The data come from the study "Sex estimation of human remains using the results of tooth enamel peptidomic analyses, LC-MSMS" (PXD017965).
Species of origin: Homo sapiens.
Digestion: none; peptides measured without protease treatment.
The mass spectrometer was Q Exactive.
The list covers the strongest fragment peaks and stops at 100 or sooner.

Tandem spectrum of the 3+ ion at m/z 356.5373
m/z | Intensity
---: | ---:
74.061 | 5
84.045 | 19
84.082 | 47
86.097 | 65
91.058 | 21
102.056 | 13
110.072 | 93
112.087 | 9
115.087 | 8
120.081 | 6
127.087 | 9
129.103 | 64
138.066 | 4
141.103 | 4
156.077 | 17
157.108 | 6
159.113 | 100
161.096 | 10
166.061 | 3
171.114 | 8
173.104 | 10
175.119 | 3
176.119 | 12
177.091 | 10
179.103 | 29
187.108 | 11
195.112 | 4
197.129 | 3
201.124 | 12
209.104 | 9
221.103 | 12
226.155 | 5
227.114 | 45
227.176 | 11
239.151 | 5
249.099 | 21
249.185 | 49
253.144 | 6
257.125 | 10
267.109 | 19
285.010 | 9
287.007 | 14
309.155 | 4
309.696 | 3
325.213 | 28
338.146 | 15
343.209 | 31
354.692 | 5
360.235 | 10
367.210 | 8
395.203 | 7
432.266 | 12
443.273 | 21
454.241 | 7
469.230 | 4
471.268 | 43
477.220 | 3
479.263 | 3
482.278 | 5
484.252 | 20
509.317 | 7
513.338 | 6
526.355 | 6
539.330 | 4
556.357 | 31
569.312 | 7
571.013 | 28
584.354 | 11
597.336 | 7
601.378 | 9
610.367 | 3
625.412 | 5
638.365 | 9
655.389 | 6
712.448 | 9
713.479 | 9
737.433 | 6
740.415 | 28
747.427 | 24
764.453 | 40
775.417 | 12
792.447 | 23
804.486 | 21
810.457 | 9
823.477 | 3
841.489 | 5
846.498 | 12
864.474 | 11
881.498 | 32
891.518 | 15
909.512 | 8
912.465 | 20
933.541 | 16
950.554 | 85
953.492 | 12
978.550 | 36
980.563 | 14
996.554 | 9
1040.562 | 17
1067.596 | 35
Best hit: SVRQLKEHA
ID confidence: 99%
Chemical formula: C45H78N16O14
Monoisotopic mass: 1066.5883 Da
Mass error: +1.6 ppm
Intensity explained: 49%
Bond coverage: 8 of 8
Protein: Alpha-2-HS-glycoprotein (AHSG, P02765)
Taxon: Homo sapiens
Precursor neutral mass: 1066.590 Da
Residues whose order the peaks leave open: none
Labelled peaks:
m/z 84.045: Imm-E-H2O
m/z 84.082: Imm-K-NH3
m/z 86.097: Imm-L/I
m/z 102.056: Imm-E
m/z 110.072: Imm-H
m/z 112.087: Imm-R-NH3
m/z 159.113: a2
m/z 187.108: b2
m/z 209.104: y2-H2O
m/z 227.114: y2
m/z 338.146: y3-H2O
m/z 343.209: b3
m/z 395.203: KEH internal
m/z 443.273: a4
m/z 454.241: b4-NH3
m/z 471.268: b4
m/z 482.278: y8-NH3^2+
m/z 484.252: y4
m/z 556.357: a5
m/z 584.354: b5
m/z 597.336: y5
m/z 712.448: b6
m/z 823.477: b7-H2O
m/z 841.489: b7
m/z 864.474: y7-NH3
m/z 881.498: y7
m/z 950.554: a8
m/z 978.550: b8
m/z 980.563: y8
m/z 1067.596: precursor